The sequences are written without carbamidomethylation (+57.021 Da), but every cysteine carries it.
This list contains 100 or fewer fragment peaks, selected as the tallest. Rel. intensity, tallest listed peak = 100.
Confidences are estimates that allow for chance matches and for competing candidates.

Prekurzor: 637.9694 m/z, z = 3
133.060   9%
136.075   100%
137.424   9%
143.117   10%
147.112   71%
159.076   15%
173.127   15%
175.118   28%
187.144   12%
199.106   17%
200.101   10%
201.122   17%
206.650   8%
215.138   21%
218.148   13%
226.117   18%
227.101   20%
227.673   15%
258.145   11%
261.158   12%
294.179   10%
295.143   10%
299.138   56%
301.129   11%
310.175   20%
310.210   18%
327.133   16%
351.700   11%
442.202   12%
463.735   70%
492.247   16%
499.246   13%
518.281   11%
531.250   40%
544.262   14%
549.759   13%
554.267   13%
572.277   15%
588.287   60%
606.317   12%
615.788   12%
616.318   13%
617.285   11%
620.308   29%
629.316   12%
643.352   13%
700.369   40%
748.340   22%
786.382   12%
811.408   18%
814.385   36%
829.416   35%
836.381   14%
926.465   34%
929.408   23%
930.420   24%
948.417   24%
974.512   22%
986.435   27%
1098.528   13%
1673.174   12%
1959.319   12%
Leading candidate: GRSWTPEN[Deamidated]GPEGGRPGEK - 90%
Chemical formula: C80H122N26O29 | Calculated monoisotopic mass: 1910.8871 Da | Precursor error: -0.4 ppm | Matched intensity: 37% | Bonds covered: 8 of 17 | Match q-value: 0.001
Explained peaks:
ion	m/z
y1	147.11
y2-18	258.15
y9^2	463.74
y10^2	492.25
y11^2	549.76
b5	588.29
y6	643.35
y7	700.37
a7	786.38
y8-18	811.41
b7	814.39
y8	829.42
y9	926.47
b8	929.41
b9	986.44
y11	1098.53

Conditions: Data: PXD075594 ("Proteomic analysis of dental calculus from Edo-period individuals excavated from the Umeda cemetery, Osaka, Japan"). Sample details: organism: Homo sapiens; material: dental calculus (archaeological). Protease used: trypsin. Instrument: Q Exactive Plus; fragmentation: HCD.